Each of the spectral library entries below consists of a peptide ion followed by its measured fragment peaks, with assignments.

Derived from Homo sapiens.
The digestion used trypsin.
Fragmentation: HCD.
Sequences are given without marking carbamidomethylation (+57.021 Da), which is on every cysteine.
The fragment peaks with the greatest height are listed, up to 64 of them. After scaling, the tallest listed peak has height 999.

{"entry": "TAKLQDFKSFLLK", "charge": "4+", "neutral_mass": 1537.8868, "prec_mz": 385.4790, "productMz": [120.081, 127.087, 129.103, 130.087, 131.118, 145.098, 147.113, 173.092, 183.113, 197.165, 200.140, 207.114, 231.149, 235.108, 242.151, 242.187, 244.094, 260.197, 261.160, 270.181, 276.172, 295.213, 313.224, 348.193, 357.178, 368.240, 373.281, 396.261, 412.221, 441.777, 450.601, 456.276, 461.280, 468.245, 476.283, 479.955, 480.290, 485.272, 499.289, 499.791, 520.349, 539.289, 554.317, 554.811, 556.311, 563.320, 575.834, 589.369, 602.344, 602.846, 607.383, 619.862, 620.363, 632.350, 683.909, 684.412, 735.476, 736.470, 738.382, 882.538, 979.530, 997.571, 1120.613, 1186.712], "i": [209, 34, 999, 164, 29, 124, 226, 35, 26, 27, 84, 73, 26, 86, 49, 35, 30, 149, 28, 25, 38, 30, 33, 108, 63, 26, 80, 22, 23, 183, 29, 33, 21, 49, 30, 57, 65, 60, 25, 28, 52, 24, 57, 89, 106, 29, 26, 38, 32, 33, 287, 150, 153, 30, 23, 25, 83, 46, 24, 28, 26, 69, 36, 25], "assignment": ["Imm-F", "", "y_1-H2O", "y_1-NH3", "", "a_2", "y_1", "b_2", "", "", "int AK", "int SF-CO", "", "int SF", "int LQ", "y_2-H2O", "int QD", "y_2", "int FL", "", "int FK", "", "int AKL", "int SFL", "int LQD", "y_6++", "y_3", "b_4-H2O", "", "y_7++", "", "y_11+++", "int SFLL", "", "", "y_12+++", "y_12+++ isotope", "int KLQD", "y_8++", "y_8++ isotope", "y_4", "", "y_9-H2O++", "y_9-NH3++", "", "y_9++", "", "y_5-H2O", "", "", "y_5", "y_10++", "y_10++ isotope", "", "y_11++", "y_11++ isotope", "y_6", "", "", "y_7", "", "y_8", "", ""]}
Estimated confidence: firm, 99%